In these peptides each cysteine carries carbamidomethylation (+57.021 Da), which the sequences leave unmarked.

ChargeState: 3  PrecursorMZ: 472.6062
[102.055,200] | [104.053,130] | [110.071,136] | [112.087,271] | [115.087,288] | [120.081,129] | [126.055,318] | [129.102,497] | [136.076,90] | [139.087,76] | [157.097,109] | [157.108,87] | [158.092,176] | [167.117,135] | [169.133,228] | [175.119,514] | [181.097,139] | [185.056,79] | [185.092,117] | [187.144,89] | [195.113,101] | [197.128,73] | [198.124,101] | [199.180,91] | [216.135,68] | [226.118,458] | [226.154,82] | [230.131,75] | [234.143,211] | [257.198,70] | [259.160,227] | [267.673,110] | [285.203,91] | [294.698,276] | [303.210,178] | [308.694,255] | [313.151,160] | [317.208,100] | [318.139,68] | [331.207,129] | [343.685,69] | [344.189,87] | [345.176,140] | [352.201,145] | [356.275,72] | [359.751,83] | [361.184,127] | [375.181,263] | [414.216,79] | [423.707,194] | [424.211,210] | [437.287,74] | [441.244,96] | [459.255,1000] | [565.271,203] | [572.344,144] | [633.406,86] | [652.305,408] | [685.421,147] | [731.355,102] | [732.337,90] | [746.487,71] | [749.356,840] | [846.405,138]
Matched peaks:
b2++	129.102
y2-H2O	216.135
y4++	230.131
y2	234.143
b2	257.198
b5-H3PO4++	267.673
int. PQS	313.151
b6-H3PO4++	317.208
y3-H2O	344.189
y3-NH3	345.176
b4-H3PO4	437.287
y4-H2O	441.244
y4	459.255
y5	572.344
b6-H3PO4	633.406
y6	685.421
b7-H3PO4	746.487
Peptide call: KKPT[Phospho]PVLLPQSK (confident, 99%)
Modifications: phosphorylation on T4
Calculated mass: 1414.7949 Da
Precursor error: +1.3 ppm
Share of listed intensity explained: 27%
Bond coverage: 5 of 11
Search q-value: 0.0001
Protein match: Translocation protein SEC63 homolog (SEC63, Q9UGP8)
Protein's organism: Homo sapiens
Measured neutral mass: 1414.797 Da
Order not shown by the fragments: P3-V6, P9-Q10, S11-K12

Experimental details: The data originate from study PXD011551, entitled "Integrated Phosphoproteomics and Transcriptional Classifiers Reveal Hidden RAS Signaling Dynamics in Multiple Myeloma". Organism of origin: Homo sapiens. Proteins were proteolysed with trypsin. The instrument was Q Exactive Plus, and the fragmentation method was HCD.